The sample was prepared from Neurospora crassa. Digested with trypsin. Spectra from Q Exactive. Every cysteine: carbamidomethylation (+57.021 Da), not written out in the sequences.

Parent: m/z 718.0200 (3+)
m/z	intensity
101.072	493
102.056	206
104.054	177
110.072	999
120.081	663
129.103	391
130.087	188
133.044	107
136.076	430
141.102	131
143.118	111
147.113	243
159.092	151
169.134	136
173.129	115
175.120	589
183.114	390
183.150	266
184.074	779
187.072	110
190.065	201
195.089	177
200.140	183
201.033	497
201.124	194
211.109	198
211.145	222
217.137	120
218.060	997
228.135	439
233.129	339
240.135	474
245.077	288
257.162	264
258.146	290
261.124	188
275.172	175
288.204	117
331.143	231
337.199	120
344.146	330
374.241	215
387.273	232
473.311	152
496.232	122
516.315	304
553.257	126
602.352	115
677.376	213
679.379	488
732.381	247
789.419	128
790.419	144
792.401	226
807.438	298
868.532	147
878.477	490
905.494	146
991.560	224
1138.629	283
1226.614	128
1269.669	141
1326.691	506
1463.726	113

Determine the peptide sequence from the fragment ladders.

Precursor at m/z 718.0200 and 3+, hence neutral mass 2151.038 Da.

y series, C-terminal end first, starting from the mass of water plus a proton (19.018):
y1 175.120: +156.102 = R
y2 288.204: +113.084 = L/I
y3 387.273: +99.069 = V
y4 516.315: +129.042 = E
y5 679.379: +163.064 = Y
y6 807.438: +128.059 = Q
y7 878.477: +71.039 = A
y8 991.560: +113.083 = L/I
y9 1138.629: +147.069 = F
y10 1269.669: +131.040 = M
y11 1326.691: +57.022 = G
Mass difference, last y ion to MH+: 825.35 = residues left unassigned

b ladder as read from the N-terminus, with a proton (1.007) as the base:
b2 218.060: +217.053 = possibly C(+57.02) + G (order not shown)
b3 331.143: +113.083 = L/I

From b 331.143, y 1326.691 and the neutral mass: 495.22 = residues left unassigned

Reading, N- to C-terminus: {217.053}L{495.22}GMFLAQYEVLR (unresolved stretches are given as masses). Read L as L or I.

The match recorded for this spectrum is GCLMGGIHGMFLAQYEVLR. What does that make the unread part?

- GC(cam): calculated 217.052, observed 217.053
- MGGIH: calculated 495.226, observed 495.22
Peptide mass: 2151.043 Da (calculated).

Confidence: almost certain
Fragment matches: {"imm. Q": 101.072, "imm. E": 102.056, "imm. M": 104.054, "imm. H": 110.072, "imm. F": 120.081, "imm. C(cam)": 133.044, "imm. Y": 136.076, "y1": 175.120, "a2": 190.065, "int. HG": 195.089, "b2": 218.060, "int. GGI": 228.135, "y2": 288.204, "b3": 331.143, "y3": 387.273, "y4": 516.315, "y5": 679.379, "y12^2": 732.381, "y6-17": 790.419, "y6": 807.438, "y7": 878.477, "y8": 991.560, "y9": 1138.629, "y10": 1269.669, "y11": 1326.691}